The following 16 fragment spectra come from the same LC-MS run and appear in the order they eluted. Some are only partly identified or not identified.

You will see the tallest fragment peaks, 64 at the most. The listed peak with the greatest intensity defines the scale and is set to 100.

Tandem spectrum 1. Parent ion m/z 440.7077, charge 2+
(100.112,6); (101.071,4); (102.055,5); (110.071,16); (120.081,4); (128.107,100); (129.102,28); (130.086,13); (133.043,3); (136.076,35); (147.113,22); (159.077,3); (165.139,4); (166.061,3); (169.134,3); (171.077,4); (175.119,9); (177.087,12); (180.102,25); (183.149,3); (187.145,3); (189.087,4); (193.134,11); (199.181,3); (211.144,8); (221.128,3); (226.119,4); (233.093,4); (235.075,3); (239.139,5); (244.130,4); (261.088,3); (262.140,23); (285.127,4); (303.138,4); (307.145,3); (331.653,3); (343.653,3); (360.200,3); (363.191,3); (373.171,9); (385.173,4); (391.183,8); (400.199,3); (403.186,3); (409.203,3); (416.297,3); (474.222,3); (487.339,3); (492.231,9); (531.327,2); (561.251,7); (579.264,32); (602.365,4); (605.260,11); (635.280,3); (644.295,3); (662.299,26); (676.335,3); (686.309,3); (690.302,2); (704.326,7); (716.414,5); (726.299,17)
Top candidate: KMETDVTG, leaning, 75%
Neutral mass: 879.401 Da
Ion assignments:
| m/z | ion |
|---|---|
| 177.087 | y_2 |
| 391.183 | y_4 |
| 492.231 | y_5 |
| 605.260 | b_5 |
| 303.138 | b_5^2 |
| 704.326 | b_6 |
| 403.186 | b_7^2 |
| 159.077 | y_2-H2O |
| 373.171 | y_4-H2O |
| 474.222 | y_5-H2O |
| 686.309 | b_6-H2O |
| 676.335 | a_6 |
| 102.055 | immonium E |

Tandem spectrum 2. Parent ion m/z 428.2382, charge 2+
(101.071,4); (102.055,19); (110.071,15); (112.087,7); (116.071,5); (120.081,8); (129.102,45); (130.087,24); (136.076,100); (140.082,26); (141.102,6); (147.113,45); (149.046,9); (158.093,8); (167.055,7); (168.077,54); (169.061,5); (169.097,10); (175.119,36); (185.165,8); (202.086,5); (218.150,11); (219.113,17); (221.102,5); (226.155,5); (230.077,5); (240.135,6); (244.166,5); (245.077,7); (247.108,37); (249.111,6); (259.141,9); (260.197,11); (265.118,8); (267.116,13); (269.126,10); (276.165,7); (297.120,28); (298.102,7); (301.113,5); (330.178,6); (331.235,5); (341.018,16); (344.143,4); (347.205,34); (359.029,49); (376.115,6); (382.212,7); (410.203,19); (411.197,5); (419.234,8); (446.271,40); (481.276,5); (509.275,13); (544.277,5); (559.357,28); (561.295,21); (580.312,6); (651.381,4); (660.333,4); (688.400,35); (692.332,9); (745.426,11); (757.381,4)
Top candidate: no peptide assigned
Neutral mass: 854.462 Da

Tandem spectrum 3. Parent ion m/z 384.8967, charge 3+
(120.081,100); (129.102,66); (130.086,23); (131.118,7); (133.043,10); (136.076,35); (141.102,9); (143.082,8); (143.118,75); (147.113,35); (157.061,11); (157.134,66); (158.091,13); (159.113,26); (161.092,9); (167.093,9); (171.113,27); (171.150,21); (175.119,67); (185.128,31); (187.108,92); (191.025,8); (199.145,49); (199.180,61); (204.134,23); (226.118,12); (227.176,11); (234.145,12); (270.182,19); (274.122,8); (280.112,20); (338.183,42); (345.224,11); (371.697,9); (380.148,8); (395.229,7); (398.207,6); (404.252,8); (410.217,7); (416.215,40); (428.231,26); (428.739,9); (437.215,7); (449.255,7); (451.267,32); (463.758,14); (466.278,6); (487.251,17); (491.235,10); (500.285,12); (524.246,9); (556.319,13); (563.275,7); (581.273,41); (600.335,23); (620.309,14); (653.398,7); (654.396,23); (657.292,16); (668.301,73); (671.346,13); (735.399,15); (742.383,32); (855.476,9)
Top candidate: LLALADKH[+57.0215]SK, leaning, 70%
Neutral mass: 1151.668 Da
Ion assignments:
| m/z | ion |
|---|---|
| 147.113 | y_1 |
| 234.145 | y_2 |
| 428.231 | y_3 |
| 556.319 | y_4 |
| 671.346 | y_5 |
| 742.383 | y_6 |
| 371.697 | y_6^2 |
| 855.476 | y_7 |
| 463.758 | y_8^2 |
| 227.176 | b_2 |
| 129.102 | y_1-H2O |
| 130.086 | y_1-NH3 |
| 410.217 | y_3-H2O |
| 451.267 | b_8-H2O^2 |
| 199.180 | a_2 |

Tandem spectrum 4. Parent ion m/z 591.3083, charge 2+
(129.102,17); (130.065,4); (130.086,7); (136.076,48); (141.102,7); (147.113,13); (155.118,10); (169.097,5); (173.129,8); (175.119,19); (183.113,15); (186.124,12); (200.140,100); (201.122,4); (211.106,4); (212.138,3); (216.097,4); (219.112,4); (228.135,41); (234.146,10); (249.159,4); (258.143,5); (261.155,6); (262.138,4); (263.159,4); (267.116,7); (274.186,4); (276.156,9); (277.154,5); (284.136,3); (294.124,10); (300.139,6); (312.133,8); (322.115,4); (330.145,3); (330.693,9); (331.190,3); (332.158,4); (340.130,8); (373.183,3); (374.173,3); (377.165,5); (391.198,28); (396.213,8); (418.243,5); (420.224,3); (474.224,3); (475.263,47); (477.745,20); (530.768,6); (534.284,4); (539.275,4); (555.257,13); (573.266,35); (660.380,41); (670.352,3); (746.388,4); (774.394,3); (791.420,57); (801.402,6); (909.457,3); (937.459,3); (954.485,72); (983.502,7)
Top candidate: NLYMK[+57.0215]GGSVR, leaning, 75%
Neutral mass: 1180.602 Da
Ion assignments:
| m/z | ion |
|---|---|
| 175.119 | y_1 |
| 274.186 | y_2 |
| 418.243 | y_4 |
| 475.263 | y_5 |
| 660.380 | y_6 |
| 330.693 | y_6^2 |
| 791.420 | y_7 |
| 396.213 | y_7^2 |
| 954.485 | y_8 |
| 477.745 | y_8^2 |
| 534.284 | y_9^2 |
| 228.135 | b_2 |
| 391.198 | b_3 |
| 774.394 | y_7-NH3 |
| 937.459 | y_8-NH3 |
| 211.106 | b_2-NH3 |
| 373.183 | b_3-H2O |
| 374.173 | b_3-NH3 |
| 200.140 | a_2 |
| 249.159 | internal LY-CO |
| 277.154 | internal LY |
| 136.076 | immonium Y |

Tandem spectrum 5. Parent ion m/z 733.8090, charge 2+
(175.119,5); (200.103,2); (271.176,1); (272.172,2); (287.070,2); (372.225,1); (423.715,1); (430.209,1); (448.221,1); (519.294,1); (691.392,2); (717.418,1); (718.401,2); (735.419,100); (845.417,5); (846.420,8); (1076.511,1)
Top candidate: [+42.0106]-M[+15.9949]DSTEPPYSEPR, tentative, 40%
Neutral mass: 1465.603 Da
Ion assignments:
| m/z | ion |
|---|---|
| 175.119 | y_1 |
| 272.172 | y_2 |
| 845.417 | y_7 |
| 287.070 | b_2-H2O |

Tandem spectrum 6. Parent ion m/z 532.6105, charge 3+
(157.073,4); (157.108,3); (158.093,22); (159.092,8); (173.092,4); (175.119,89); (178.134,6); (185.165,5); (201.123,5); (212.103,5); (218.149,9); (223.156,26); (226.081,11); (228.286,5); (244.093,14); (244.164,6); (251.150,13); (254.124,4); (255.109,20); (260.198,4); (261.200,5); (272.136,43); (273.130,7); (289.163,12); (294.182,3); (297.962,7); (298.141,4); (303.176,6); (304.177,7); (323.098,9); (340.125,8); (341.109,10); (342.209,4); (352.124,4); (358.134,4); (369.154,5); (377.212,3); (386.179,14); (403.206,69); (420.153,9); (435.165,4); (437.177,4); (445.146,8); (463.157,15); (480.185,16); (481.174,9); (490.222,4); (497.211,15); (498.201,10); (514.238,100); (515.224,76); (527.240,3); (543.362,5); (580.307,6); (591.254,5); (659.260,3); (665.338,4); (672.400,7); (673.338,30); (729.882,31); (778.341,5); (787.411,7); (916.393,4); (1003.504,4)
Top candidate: HLADRTDDELAALR, confident, 99%
Mods: none
Error: +2.1 ppm
Neutral mass: 1594.810 Da
Termini: one end was not made by the enzyme
Ion assignments:
| m/z | ion |
|---|---|
| 175.119 | y_1 |
| 543.362 | y_5 |
| 672.400 | y_6 |
| 1003.504 | y_9 |
| 580.307 | y_10^2 |
| 673.338 | y_12^2 |
| 729.882 | y_13^2 |
| 251.150 | b_2 |
| 157.108 | y_1-H2O |
| 158.093 | y_1-NH3 |
| 304.177 | b_3-H2O |
| 223.156 | a_2 |

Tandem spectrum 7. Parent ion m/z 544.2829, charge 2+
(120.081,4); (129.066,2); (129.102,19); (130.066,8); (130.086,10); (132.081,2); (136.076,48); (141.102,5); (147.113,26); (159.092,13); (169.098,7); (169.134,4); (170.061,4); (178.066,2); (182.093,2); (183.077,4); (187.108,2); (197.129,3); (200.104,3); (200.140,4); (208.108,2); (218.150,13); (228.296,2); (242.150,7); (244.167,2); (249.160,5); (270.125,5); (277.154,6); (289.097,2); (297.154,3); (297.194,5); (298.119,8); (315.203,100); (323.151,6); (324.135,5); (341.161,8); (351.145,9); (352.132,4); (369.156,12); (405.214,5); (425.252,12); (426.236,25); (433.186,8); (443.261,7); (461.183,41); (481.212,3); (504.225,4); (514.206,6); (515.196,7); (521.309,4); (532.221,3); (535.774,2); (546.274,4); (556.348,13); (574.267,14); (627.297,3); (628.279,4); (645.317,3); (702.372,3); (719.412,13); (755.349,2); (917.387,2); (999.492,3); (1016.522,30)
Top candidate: AQ[-17.0265]WYLQPAK, tentative, 55%
Neutral mass: 1086.551 Da
Ion assignments:
| m/z | ion |
|---|---|
| 147.113 | y_1 |
| 218.150 | y_2 |
| 315.203 | y_3 |
| 443.261 | y_4 |
| 556.348 | y_5 |
| 719.412 | y_6 |
| 1016.522 | y_8 |
| 183.077 | b_2 |
| 369.156 | b_3 |
| 532.221 | b_4 |
| 129.102 | y_1-H2O |
| 130.086 | y_1-NH3 |
| 200.140 | y_2-H2O |
| 297.194 | y_3-H2O |
| 425.252 | y_4-H2O |
| 426.236 | y_4-NH3 |
| 999.492 | y_8-NH3 |
| 351.145 | b_3-H2O |
| 352.132 | b_3-NH3 |
| 514.206 | b_4-H2O |
| 515.196 | b_4-NH3 |
| 627.297 | b_5-H2O |
| 628.279 | b_5-NH3 |
| 755.349 | b_6-H2O |
| 341.161 | a_3 |
| 504.225 | a_4 |
| 535.774 | prec-NH3^2 |
| 141.102 | internal PA-CO |
| 169.098 | internal PA |
| 242.150 | internal LQ |
| 249.160 | internal YL-CO |
| 270.125 | internal Q[-17.0265]W-CO |
| 277.154 | internal YL |
| 297.154 | internal QPA |
| 298.119 | internal Q[-17.0265]W |
| 405.214 | internal YLQ |
| 461.183 | internal Q[-17.0265]WY |
| 574.267 | internal Q[-17.0265]WYL |
| 136.076 | immonium Y |
| 159.092 | immonium W |

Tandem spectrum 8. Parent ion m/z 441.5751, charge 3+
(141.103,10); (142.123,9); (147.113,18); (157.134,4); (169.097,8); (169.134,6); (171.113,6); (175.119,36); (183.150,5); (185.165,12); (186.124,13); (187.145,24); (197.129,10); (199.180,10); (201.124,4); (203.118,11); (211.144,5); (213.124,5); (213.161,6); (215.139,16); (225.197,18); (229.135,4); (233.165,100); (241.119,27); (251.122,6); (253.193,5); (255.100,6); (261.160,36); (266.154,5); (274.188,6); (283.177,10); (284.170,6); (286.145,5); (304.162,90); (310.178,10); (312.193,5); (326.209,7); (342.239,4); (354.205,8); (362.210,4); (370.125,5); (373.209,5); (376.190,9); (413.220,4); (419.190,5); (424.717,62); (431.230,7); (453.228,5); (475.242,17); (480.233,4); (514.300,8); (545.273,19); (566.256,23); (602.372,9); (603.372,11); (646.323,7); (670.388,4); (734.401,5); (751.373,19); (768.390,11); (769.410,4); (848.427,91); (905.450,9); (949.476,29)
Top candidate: IFITPK[+57.0215]FDER, fairly confident, 90%
Mods: carbamidomethylation on K6
Error: +0.3 ppm
Neutral mass: 1321.703 Da
Ion assignments:
| m/z | ion |
|---|---|
| 175.119 | y_1 |
| 304.162 | y_2 |
| 419.190 | y_3 |
| 566.256 | y_4 |
| 751.373 | y_5 |
| 376.190 | y_5^2 |
| 848.427 | y_6 |
| 424.717 | y_6^2 |
| 949.476 | y_7 |
| 475.242 | y_7^2 |
| 261.160 | b_2 |
| 233.165 | a_2 |
| 187.145 | internal IT-CO |
| 197.129 | internal IT-H2O |
| 215.139 | internal IT |
| 283.177 | internal PK[+57.0215] |
| 312.193 | internal ITP |
| 362.210 | internal FIT |
| 545.273 | internal PK[+57.0215]FD |

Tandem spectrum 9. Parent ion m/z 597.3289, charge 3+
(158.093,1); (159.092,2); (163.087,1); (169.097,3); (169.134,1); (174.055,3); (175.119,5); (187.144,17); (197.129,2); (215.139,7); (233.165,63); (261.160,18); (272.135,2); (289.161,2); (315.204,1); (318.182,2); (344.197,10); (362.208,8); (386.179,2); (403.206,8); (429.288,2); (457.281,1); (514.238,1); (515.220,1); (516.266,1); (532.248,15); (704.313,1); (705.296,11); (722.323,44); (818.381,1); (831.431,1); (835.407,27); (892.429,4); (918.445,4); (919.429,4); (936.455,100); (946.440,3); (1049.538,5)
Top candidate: no reliable match
Neutral mass: 1788.965 Da

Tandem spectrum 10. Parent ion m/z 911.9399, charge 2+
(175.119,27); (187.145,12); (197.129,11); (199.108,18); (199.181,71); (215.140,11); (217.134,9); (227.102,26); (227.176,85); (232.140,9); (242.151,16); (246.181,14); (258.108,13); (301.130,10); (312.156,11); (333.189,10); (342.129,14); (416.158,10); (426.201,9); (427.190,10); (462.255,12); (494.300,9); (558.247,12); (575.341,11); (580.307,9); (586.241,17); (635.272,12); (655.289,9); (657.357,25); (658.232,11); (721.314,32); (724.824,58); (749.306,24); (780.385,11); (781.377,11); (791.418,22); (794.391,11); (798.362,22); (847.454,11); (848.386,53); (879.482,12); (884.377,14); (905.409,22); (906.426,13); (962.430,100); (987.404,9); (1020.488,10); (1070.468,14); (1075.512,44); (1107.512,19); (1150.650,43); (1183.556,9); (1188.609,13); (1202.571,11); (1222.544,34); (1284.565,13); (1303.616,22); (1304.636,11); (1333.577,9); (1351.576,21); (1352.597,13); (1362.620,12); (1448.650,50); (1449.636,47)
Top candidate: LLFPEDSNDSELSEVK isolated at M+1, confident, 99%
Mods: none
Neutral mass: 1821.865 Da (M+1 peak)
Ion assignments:
| m/z | ion |
|---|---|
| 246.181 | y_2 |
| 462.255 | y_4 |
| 575.341 | y_5 |
| 791.418 | y_7 |
| 906.426 | y_8 |
| 1020.488 | y_9 |
| 1107.512 | y_10 |
| 1222.544 | y_11 |
| 1351.576 | y_12 |
| 1448.650 | y_13 |
| 724.824 | y_13^2 |
| 798.362 | y_14^2 |
| 227.176 | b_2 |
| 1333.577 | y_12-H2O |
| 199.181 | a_2 |
| 342.129 | internal PED |
| 658.232 | internal PEDSND |

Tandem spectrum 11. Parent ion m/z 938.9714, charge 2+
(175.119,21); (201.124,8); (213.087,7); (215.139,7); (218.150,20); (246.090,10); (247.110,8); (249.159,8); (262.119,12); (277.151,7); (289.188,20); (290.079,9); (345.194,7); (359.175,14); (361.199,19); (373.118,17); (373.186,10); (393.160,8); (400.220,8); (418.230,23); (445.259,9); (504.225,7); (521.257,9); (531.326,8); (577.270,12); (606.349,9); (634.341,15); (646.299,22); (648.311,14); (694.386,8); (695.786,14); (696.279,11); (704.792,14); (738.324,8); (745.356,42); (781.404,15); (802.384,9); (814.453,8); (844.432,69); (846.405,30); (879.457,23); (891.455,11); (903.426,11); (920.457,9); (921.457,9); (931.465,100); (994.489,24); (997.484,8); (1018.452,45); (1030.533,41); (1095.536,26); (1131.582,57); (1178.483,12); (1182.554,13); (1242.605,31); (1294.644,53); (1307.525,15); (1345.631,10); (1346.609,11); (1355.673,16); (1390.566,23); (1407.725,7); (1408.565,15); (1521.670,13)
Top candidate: KFNMLFTN[+0.9840]GQYIEAAK isolated at M+1, fairly confident, 90%
Mods: deamidation on N8
Neutral mass: 1875.928 Da (M+1 peak)
Ion assignments:
| m/z | ion |
|---|---|
| 218.150 | y_2 |
| 289.188 | y_3 |
| 418.230 | y_4 |
| 694.386 | y_6 |
| 879.457 | y_8 |
| 994.489 | y_9 |
| 1095.536 | y_10 |
| 1242.605 | y_11 |
| 521.257 | b_4 |
| 634.341 | b_5 |
| 781.404 | b_6 |
| 997.484 | b_8 |
| 1182.554 | b_10 |
| 1345.631 | b_11 |
| 201.124 | y_2-NH3 |
| 400.220 | y_4-H2O |
| 373.186 | b_3-NH3 |
| 504.225 | b_4-NH3 |
| 606.349 | a_5 |
| 359.175 | internal NML |
| 393.160 | internal FNM |

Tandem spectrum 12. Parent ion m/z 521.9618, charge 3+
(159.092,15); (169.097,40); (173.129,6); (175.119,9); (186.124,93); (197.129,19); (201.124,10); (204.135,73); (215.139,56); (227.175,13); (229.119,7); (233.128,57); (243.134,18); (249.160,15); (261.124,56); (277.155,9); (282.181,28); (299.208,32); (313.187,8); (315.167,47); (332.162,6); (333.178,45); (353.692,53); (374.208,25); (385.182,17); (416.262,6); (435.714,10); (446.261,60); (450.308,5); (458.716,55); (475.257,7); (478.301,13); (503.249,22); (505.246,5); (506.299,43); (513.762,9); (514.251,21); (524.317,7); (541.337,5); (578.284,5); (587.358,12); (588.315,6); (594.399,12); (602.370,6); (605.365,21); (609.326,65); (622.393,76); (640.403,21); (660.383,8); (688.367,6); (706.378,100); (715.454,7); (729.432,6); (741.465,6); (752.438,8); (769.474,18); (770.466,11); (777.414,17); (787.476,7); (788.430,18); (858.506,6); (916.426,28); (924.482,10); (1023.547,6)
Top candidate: EILK[+57.0215]VFAPYLEGK, leaning, 70%
Neutral mass: 1562.864 Da
Ion assignments:
| m/z | ion |
|---|---|
| 204.135 | y_2 |
| 333.178 | y_3 |
| 446.261 | y_4 |
| 609.326 | y_5 |
| 706.378 | y_6 |
| 353.692 | y_6^2 |
| 777.414 | y_7 |
| 924.482 | y_8 |
| 1023.547 | y_9 |
| 243.134 | b_2 |
| 541.337 | b_4 |
| 640.403 | b_5 |
| 787.476 | b_6 |
| 858.506 | b_7 |
| 186.124 | y_2-H2O |
| 315.167 | y_3-H2O |
| 688.367 | y_6-H2O |
| 622.393 | b_5-H2O |
| 215.139 | a_2 |
| 169.097 | internal AP |
| 227.175 | internal IL |
| 233.128 | internal PY-CO |
| 249.160 | internal YL-CO |
| 261.124 | internal PY |
| 277.155 | internal YL |
| 299.208 | internal LK[+57.0215] |
| 332.162 | internal APY |
| 374.208 | internal PYL |
| 503.249 | internal PYLE |

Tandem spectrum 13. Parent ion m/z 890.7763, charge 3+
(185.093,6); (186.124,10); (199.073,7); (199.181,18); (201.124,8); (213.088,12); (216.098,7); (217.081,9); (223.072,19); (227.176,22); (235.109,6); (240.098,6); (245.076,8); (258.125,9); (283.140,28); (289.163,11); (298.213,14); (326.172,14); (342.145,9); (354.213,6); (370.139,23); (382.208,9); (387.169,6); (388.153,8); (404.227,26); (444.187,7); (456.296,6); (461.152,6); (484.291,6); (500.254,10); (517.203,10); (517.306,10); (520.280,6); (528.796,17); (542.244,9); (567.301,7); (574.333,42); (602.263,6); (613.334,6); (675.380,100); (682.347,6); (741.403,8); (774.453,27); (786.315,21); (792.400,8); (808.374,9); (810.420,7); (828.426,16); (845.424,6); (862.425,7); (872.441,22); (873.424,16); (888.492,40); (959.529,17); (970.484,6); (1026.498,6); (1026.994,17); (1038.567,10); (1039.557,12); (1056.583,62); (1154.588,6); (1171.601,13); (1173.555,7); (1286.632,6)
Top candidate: ILAWEQSPIDTDEDPANVTGISAAR isolated at M+1, confident, 99%
Mods: none
Neutral mass: 2669.307 Da (M+1 peak)
Ion assignments:
| m/z | ion |
|---|---|
| 404.227 | y_4 |
| 517.306 | y_5 |
| 574.333 | y_6 |
| 675.380 | y_7 |
| 774.453 | y_8 |
| 888.492 | y_9 |
| 959.529 | y_10 |
| 1056.583 | y_11 |
| 528.796 | y_11^2 |
| 1171.601 | y_12 |
| 227.176 | b_2 |
| 298.213 | b_3 |
| 484.291 | b_4 |
| 613.334 | b_5 |
| 741.403 | b_6 |
| 828.426 | b_7 |
| 1038.567 | b_9 |
| 1039.557 | y_11-NH3 |
| 520.280 | y_11-NH3^2 |
| 1154.588 | y_12-NH3 |
| 810.420 | b_7-H2O |
| 199.181 | a_2 |
| 456.296 | a_4 |
| 185.093 | internal SP |
| 199.073 | internal DT-H2O |
| 201.124 | internal VT |
| 213.088 | internal DP |
| 216.098 | internal QS |
| 217.081 | internal DT |
| 245.076 | internal DE |
| 258.125 | internal AW |
| 283.140 | internal PAN |
| 326.172 | internal PID |
| 382.208 | internal PANV |
| 387.169 | internal AWE |
| 444.187 | internal WEQ |
| 461.152 | internal DTDE |
| 500.254 | internal LAWE |
| 542.244 | internal PIDTD |

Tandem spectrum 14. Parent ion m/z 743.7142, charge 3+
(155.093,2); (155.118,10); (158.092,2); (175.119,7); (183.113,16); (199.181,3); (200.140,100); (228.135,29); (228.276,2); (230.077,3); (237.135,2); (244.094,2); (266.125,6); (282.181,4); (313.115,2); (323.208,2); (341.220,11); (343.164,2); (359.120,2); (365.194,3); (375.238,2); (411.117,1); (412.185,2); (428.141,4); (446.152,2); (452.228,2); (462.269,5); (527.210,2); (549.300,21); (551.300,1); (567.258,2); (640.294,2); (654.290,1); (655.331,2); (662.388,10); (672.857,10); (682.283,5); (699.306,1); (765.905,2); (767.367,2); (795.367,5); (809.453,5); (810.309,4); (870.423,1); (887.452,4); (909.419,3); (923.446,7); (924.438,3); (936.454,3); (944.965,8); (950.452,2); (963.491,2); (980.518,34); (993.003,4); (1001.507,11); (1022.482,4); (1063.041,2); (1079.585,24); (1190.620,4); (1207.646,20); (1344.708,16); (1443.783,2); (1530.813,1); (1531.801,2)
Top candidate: NLLDNESVHQVGNFISSSLR, leaning, 75%
Neutral mass: 2228.121 Da
Ion assignments:
| m/z | ion |
|---|---|
| 175.119 | y_1 |
| 375.238 | y_3 |
| 462.269 | y_4 |
| 549.300 | y_5 |
| 662.388 | y_6 |
| 809.453 | y_7 |
| 980.518 | y_9 |
| 1079.585 | y_10 |
| 1207.646 | y_11 |
| 1344.708 | y_12 |
| 672.857 | y_12^2 |
| 1443.783 | y_13 |
| 1530.813 | y_14 |
| 765.905 | y_14^2 |
| 887.452 | y_16^2 |
| 944.965 | y_17^2 |
| 1001.507 | y_18^2 |
| 228.135 | b_2 |
| 341.220 | b_3 |
| 1022.482 | b_9 |
| 158.092 | y_1-NH3 |
| 963.491 | y_9-NH3 |
| 1190.620 | y_11-NH3 |
| 936.454 | y_17-NH3^2 |
| 993.003 | y_18-NH3^2 |
| 323.208 | b_3-H2O |
| 200.140 | a_2 |
| 230.077 | internal DN |
| 237.135 | internal VH |
| 244.094 | internal NE |
| 266.125 | internal HQ |
| 343.164 | internal LDN |
| 359.120 | internal DNE |
| 365.194 | internal VHQ |
| 446.152 | internal DNES |
| 452.228 | internal SVHQ |

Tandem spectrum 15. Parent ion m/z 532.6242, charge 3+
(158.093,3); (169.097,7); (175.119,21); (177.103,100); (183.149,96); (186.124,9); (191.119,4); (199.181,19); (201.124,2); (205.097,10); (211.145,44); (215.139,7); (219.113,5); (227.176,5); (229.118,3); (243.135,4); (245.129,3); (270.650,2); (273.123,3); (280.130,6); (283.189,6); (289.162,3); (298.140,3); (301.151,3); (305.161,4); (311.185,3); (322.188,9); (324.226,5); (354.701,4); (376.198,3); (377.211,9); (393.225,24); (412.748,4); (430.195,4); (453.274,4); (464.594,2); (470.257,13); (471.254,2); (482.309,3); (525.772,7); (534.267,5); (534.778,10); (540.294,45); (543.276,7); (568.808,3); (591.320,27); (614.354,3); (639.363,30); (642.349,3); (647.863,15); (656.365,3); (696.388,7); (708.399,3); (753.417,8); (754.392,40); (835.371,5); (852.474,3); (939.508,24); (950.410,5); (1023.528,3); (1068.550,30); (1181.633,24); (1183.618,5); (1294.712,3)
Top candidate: GFPIIEK[+57.0215]DVFAFR, leaning, 75%
Neutral mass: 1594.851 Da
Ion assignments:
| m/z | ion |
|---|---|
| 175.119 | y_1 |
| 322.188 | y_2 |
| 393.225 | y_3 |
| 540.294 | y_4 |
| 270.650 | y_4^2 |
| 639.363 | y_5 |
| 754.392 | y_6 |
| 939.508 | y_7 |
| 470.257 | y_7^2 |
| 1068.550 | y_8 |
| 534.778 | y_8^2 |
| 1181.633 | y_9 |
| 591.320 | y_9^2 |
| 1294.712 | y_10 |
| 647.863 | y_10^2 |
| 696.388 | y_11^2 |
| 464.594 | y_11^3 |
| 205.097 | b_2 |
| 158.093 | y_1-NH3 |
| 305.161 | y_2-NH3 |
| 376.198 | y_3-NH3 |
| 525.772 | y_8-H2O^2 |
| 177.103 | a_2 |
| 183.149 | internal PI-CO |
| 191.119 | internal FA-CO |
| 199.181 | internal II-CO |
| 211.145 | internal PI |
| 215.139 | internal IE-CO |
| 219.113 | internal FA |
| 227.176 | internal II |
| 243.135 | internal IE |
| 245.129 | internal FP |
| 301.151 | internal K[+57.0215]D |
| 324.226 | internal PII |
| 430.195 | internal EK[+57.0215]D |
| 453.274 | internal PIIE |
| 543.276 | internal IEK[+57.0215]D |
| 753.417 | internal PIIEK[+57.0215]D |

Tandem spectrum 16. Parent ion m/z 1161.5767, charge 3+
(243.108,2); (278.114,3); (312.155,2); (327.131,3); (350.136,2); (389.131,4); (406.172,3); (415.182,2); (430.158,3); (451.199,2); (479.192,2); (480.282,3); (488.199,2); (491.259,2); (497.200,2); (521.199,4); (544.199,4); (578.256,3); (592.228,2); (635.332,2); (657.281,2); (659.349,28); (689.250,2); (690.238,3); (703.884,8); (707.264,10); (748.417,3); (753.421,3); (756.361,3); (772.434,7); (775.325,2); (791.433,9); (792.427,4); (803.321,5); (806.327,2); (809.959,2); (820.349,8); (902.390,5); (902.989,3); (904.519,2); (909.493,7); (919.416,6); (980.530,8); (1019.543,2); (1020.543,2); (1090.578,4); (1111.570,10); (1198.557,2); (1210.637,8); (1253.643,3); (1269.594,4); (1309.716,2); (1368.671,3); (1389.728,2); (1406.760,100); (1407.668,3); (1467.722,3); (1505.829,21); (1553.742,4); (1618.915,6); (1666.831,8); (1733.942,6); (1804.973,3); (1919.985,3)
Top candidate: EYGFVLWSENKPTVTVTDYYADIPDVYVAK, fairly confident, 90%
Mods: none
Error: +3.2 ppm
Neutral mass: 3481.708 Da
Termini: one end was not made by the enzyme
Ion assignments:
| m/z | ion |
|---|---|
| 480.282 | y_4 |
| 791.433 | y_7 |
| 904.519 | y_8 |
| 1019.543 | y_9 |
| 1090.578 | y_10 |
| 1253.643 | y_11 |
| 350.136 | b_3 |
| 497.200 | b_4 |
| 479.192 | b_4-H2O |
| 578.256 | b_5-H2O |
| 1020.543 | y_9 13C |

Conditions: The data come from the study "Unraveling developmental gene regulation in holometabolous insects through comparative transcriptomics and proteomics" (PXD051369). The sample comes from Bombyx mori. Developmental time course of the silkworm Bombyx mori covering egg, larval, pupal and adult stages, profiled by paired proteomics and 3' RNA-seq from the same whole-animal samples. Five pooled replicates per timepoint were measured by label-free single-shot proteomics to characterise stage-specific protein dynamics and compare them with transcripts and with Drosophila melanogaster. Sample conditions: material: whole animal; time: egg, freshly laid (white); stage: egg. Proteins were digested with trypsin. Acquisition details: instrument Orbitrap Exploris 480, fragmentation HCD.